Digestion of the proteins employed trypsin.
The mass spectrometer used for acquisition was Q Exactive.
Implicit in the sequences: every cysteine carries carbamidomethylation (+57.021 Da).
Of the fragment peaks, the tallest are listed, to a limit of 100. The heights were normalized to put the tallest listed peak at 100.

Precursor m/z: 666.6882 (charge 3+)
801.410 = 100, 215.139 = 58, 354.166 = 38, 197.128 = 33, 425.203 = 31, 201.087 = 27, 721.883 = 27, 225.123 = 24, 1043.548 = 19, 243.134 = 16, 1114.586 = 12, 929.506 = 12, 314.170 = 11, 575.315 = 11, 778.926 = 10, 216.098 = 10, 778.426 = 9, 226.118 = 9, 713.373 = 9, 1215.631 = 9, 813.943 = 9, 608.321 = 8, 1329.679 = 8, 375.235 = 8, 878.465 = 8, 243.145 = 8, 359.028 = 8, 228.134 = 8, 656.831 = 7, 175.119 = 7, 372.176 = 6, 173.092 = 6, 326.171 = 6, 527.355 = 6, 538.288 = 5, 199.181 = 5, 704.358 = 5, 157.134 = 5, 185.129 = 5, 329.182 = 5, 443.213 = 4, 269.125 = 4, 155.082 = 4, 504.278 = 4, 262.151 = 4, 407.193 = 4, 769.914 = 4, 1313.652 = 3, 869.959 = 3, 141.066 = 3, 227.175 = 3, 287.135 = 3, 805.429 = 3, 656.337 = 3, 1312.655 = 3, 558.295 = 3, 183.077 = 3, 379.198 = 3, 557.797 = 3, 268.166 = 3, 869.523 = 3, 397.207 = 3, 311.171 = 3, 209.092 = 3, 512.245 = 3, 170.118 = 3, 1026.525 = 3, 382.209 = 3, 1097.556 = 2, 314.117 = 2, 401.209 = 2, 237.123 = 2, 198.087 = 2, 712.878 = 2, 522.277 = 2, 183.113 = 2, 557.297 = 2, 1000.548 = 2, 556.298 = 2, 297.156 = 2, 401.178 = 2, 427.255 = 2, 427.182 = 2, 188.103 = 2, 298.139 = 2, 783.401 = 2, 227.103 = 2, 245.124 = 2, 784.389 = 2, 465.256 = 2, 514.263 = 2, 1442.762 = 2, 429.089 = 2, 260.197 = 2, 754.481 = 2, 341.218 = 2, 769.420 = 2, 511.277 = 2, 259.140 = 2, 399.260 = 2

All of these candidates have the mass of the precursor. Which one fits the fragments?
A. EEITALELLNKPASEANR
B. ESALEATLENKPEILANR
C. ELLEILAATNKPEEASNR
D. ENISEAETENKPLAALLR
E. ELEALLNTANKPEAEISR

It is E, ELEALLNTANKPEAEISR.

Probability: 99%
Fragment assignments: {"155.082": "internal TA-H2O", "157.134": "internal AL-CO", "173.092": "internal TA", "175.119": "y(1)+", "183.077": "internal EA-H2O", "185.129": "internal AL", "188.103": "internal NT-CO", "198.087": "internal NT-H2O", "199.181": "internal LL-CO", "201.087": "internal EA", "209.092": "internal PE-H2O", "215.139": "a(2)+", "216.098": "internal NT", "225.123": "b(2)-H2O+", "227.103": "internal PE", "227.175": "internal LL", "228.134": "internal LN", "243.134": "b(2)+", "243.145": "internal NK", "245.124": "y(2)-NH3+", "262.151": "y(2)+", "269.125": "internal NTA-H2O", "287.135": "internal NTA", "298.139": "internal PEA", "311.171": "internal LNT-H2O", "314.170": "internal LEA", "329.182": "internal LNT", "341.218": "internal LLN", "354.166": "b(3)-H2O+", "372.176": "b(3)+", "375.235": "y(3)+", "401.178": "internal NTAN", "401.209": "y(7)++", "425.203": "b(4)-H2O+", "427.182": "internal PEAE", "427.255": "internal LEAL", "443.213": "b(4)+", "465.256": "y(8)++", "504.278": "y(4)+", "522.277": "y(9)++", "538.288": "b(5)-H2O+", "556.298": "b(5)+", "557.797": "y(10)++", "558.295": "y(10)++ iso1", "575.315": "y(5)+", "608.321": "y(11)++", "656.337": "y(12)-H2O++", "656.831": "y(12)-NH3++", "704.358": "y(6)+", "712.878": "y(13)-H2O++", "713.373": "y(13)-NH3++", "721.883": "y(13)++", "769.420": "y(14)-H2O++", "769.914": "y(14)-NH3++", "778.426": "y(14)++", "778.926": "y(14)++ iso1", "783.401": "y(7)-H2O+", "784.389": "y(7)-NH3+", "801.410": "y(7)+", "805.429": "y(15)-NH3++", "813.943": "y(15)++", "869.959": "y(16)-NH3++", "878.465": "y(16)++", "929.506": "y(8)+", "1026.525": "y(9)-NH3+", "1043.548": "y(9)+", "1097.556": "y(10)-NH3+", "1114.586": "y(10)+", "1215.631": "y(11)+", "1312.655": "y(12)-NH3+", "1313.652": "y(12)-NH3+ iso1", "1329.679": "y(12)+", "1442.762": "y(13)+"}